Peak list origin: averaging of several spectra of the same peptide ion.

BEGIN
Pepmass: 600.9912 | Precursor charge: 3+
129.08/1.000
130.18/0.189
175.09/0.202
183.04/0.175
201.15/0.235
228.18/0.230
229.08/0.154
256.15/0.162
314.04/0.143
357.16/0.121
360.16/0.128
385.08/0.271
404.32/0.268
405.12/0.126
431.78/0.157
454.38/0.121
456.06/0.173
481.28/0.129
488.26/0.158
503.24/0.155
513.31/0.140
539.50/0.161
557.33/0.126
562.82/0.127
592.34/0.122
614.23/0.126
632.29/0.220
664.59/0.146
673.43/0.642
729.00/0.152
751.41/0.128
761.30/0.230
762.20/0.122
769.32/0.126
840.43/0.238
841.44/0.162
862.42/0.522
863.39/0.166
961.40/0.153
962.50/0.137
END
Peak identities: 404.32 -> y3 +KEK, 503.24 -> y4 +V, 632.29 -> y5 +E, 761.30 -> y6 +E, 862.42 -> y7 +T, 431.78 -> y7++, 961.40 -> y8 +V, 481.28 -> y8++, 673.43 -> y12++, 228.18 -> b2 +VK, 456.06 -> b4 +VE, 769.32 -> b7 +PDT, 385.08 -> b7++, 840.43 -> b8 +A, 129.08 -> y1-H2O, 614.23 -> y5-H2O, 751.41 -> b7-H2O, 762.20 -> y6 M+1, 841.44 -> b8 M+1, 863.39 -> y7 M+1
Top hit: VKVEPDTAVTEEVKEK [0.99]
Modifications: none
Bonds covered: 9 of 15
Order taken from the database: V1-K2, V3-E4, P5-T7, K14-K16

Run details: The sample comes from Zea mays. Fragmentation used: HCD. Fragment m/z values are accurate only to about 0.5.